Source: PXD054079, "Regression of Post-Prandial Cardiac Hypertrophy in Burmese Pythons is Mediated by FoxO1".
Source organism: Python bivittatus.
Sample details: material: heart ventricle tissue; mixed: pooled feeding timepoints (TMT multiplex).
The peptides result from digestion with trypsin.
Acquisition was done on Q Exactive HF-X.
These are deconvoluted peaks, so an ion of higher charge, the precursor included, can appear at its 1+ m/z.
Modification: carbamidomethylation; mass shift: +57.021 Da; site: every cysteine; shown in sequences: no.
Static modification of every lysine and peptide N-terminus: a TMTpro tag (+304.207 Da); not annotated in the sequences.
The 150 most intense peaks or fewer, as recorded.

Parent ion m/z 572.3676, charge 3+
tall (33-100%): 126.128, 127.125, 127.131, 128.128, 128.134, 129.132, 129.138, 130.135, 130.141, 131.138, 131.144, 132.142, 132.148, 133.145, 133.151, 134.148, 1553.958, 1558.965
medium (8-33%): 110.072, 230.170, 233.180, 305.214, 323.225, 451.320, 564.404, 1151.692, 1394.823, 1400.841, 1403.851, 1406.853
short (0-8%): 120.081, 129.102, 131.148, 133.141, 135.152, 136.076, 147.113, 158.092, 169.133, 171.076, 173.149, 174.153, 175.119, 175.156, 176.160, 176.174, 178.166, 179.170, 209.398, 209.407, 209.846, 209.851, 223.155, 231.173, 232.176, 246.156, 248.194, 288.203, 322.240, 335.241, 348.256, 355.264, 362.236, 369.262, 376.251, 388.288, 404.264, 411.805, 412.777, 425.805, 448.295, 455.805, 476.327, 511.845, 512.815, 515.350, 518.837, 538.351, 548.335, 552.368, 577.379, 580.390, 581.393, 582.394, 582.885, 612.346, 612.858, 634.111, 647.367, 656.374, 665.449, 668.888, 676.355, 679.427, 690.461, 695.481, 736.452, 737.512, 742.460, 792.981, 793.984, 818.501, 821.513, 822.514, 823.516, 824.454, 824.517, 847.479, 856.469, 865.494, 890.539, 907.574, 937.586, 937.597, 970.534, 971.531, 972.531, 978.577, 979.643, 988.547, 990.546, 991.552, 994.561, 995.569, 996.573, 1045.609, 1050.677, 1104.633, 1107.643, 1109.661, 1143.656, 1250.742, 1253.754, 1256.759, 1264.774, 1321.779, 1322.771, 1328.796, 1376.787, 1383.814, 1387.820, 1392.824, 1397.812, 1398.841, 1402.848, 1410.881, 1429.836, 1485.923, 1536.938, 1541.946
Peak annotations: {"126.128": "reporter ion", "127.125": "reporter ion", "127.131": "reporter ion", "128.128": "reporter ion", "128.134": "reporter ion", "129.132": "reporter ion", "129.138": "reporter ion", "130.135": "reporter ion", "130.141": "reporter ion", "131.138": "reporter ion", "131.144": "reporter ion", "131.148": "reporter ion", "132.142": "reporter ion", "132.148": "reporter ion", "133.141": "reporter ion", "133.145": "reporter ion", "133.151": "reporter ion", "134.148": "reporter ion", "135.152": "reporter ion", "246.156": "y(4)+++", "305.214": "tag ion", "369.262": "b(1)++", "425.805": "b(2)++", "451.320": "y(1)+", "518.837": "b(4)++", "564.404": "y(2)+", "679.427": "y(3)+", "736.452": "y(4)+", "737.512": "b(1)+", "847.479": "y(5)-H2O+", "865.494": "y(5)+", "978.577": "y(6)+", "979.643": "b(3)+", "1151.692": "b(5)+", "1264.774": "b(6)+"}
Candidate: KLEGDLK
Probability correct: 45%
Close rivals: KIEGDLK, 45%
Leucine and isoleucine cannot be told apart here.